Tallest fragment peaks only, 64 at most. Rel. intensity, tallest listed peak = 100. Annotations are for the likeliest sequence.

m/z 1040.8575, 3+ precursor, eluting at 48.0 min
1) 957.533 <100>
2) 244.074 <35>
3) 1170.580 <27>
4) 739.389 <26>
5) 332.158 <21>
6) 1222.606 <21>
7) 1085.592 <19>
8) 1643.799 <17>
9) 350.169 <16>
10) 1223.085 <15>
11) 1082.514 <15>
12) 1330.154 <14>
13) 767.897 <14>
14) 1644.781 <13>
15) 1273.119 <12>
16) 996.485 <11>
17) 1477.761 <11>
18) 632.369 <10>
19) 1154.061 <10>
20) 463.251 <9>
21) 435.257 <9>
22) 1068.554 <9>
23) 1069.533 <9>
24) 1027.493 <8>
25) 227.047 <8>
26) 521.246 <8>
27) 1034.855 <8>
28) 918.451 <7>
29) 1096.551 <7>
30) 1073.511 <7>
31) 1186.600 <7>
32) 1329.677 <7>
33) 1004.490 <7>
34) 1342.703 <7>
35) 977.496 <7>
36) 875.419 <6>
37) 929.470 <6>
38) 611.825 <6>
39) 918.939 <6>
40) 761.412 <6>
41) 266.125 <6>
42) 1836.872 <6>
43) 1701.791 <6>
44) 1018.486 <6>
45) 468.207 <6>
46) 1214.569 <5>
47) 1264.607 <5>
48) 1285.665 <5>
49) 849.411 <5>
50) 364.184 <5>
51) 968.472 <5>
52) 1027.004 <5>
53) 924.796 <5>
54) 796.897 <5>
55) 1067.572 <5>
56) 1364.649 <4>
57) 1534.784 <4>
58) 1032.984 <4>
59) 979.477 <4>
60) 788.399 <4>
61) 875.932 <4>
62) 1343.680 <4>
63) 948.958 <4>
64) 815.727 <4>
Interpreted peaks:
632.369  y6
761.412  y7
957.533  y9
1085.592  y10
1477.761  y13
739.389  y13^2
1534.784  y14
767.897  y14^2
918.451  y17^2
996.485  y19^2
1096.551  y21^2
1154.061  y22^2
1222.606  y23^2
1273.119  y24^2
1329.677  y25^2
350.169  b3
463.251  b4
929.470  b8
1186.600  b11
1285.665  b12
1342.703  b13
1643.799  b16
1018.486  b19^2
1082.514  b20^2
1067.572  y10-18
1068.554  y10-17
1264.607  y24-17^2
332.158  b3-18
1073.511  b20-18^2
435.257  a4
1034.855  p-18^3
364.184  internal SYI
521.246  internal PTH(cam)Q
Potential peptides:
#1 VSYILTHDSIGVGEDGPTH(cam)QPVETVSGLR - 0.45
#2 VSYILTHDSIGVGE(cam)DGPTHQPVETVSGLR - 0.20
#3 other - 0.35

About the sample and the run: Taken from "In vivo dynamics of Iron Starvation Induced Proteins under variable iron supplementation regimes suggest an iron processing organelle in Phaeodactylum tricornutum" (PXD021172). Sample from Phaeodactylum tricornutum. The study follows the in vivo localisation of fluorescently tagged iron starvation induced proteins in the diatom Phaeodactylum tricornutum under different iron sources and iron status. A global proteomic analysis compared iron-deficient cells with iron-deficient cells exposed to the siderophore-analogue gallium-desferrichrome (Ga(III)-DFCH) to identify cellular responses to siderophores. Sample details: material: cells. Digestion was done with trypsin. Data were collected on Q Exactive Plus.